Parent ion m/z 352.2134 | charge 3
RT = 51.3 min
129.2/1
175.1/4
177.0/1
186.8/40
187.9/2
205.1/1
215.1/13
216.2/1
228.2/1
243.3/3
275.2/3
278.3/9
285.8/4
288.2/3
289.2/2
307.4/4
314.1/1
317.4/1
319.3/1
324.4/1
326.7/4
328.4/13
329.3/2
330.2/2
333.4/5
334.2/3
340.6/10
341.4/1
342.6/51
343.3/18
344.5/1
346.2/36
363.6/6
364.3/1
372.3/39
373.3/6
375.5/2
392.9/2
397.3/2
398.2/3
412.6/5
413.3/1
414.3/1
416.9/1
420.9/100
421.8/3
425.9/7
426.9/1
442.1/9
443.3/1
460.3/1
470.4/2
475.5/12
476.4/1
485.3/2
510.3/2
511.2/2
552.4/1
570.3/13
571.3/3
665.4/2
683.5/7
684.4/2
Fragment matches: 275.2 = y3 +AGK | 372.3 = y4 +P | 186.8 = y4++ | 485.3 = y5 +I | 243.3 = y5++ | 307.4 = y6++ +K | 420.9 = y8++ +NI | 215.1 = b2 +DV | 442.1 = b4 +NI | 570.3 = b5 +K | 285.8 = b5++ | 683.5 = b6 +I | 342.6 = b6++ | 346.2 = p-H2O+++ | 373.3 = y4 iso1 | 443.3 = b4 iso1 | 571.3 = b5 iso1 | 684.4 = b6 iso1
ID: DVNIKIPAGK, high, 99%
Modifications: none | Elemental formula: C47H83N13O14 | Precursor error: +0.1 ppm | Matched intensity: 69% | Bonds covered: 5 of 9 | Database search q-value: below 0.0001 | Order taken from the database: D1-V2, N3-I4, A8-K10

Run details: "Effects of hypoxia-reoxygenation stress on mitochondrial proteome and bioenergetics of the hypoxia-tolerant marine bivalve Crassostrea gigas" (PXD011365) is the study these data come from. Material from Magallana gigas was analysed. The sample: material: gill mitochondria; extract: phosphoprotein-enriched mitochondrial proteins. The proteins were cleaved with trypsin. MS2 fragmentation method: CID. Fragments were measured at unit resolution, so match them within 0.5 m/z.